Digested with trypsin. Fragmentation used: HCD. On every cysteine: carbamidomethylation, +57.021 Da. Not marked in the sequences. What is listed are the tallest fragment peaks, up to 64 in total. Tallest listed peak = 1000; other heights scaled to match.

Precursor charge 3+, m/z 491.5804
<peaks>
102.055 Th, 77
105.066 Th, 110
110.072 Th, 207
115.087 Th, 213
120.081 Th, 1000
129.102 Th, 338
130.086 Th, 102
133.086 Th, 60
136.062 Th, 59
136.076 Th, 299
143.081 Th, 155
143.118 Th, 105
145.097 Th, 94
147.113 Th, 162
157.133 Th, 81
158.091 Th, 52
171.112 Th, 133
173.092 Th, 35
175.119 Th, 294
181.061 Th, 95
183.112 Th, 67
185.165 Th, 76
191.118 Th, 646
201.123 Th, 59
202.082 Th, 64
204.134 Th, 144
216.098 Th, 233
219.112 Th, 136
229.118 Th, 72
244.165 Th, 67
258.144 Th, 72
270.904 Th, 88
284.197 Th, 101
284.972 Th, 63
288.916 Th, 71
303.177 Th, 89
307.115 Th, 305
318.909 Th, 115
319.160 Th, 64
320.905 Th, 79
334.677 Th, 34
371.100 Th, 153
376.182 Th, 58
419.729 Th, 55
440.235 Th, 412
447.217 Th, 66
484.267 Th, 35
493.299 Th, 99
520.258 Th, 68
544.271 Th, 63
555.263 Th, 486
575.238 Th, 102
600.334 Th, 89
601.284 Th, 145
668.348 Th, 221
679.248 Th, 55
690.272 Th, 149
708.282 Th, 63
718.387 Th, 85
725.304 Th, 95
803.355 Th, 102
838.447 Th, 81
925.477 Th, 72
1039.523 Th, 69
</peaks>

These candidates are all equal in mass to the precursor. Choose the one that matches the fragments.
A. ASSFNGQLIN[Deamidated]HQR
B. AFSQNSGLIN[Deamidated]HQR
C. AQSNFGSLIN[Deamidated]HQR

Choice B (AFSQNSGLIN[Deamidated]HQR). Totals of matched b and y ions: 6 for A, 11 for B and 7 for C.

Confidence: 99%
Fragment matches:
  175.119 y1
  303.177 y2
  440.235 y3
  555.263 y4
  668.348 y5
  334.677 y5²⁺
  838.447 y7
  419.729 y7²⁺
  925.477 y8
  1039.523 y9
  219.112 b2
  158.091 y1-NH3
  191.118 a2
  143.118 int GL-CO
  171.112 int GL
  201.123 int IN[Deamidated]-CO
  202.082 int NS
  216.098 int SQ
  229.118 int IN[Deamidated]
  258.144 int SGL
  284.197 int GLI
  110.072 imm. H
  120.081 imm. F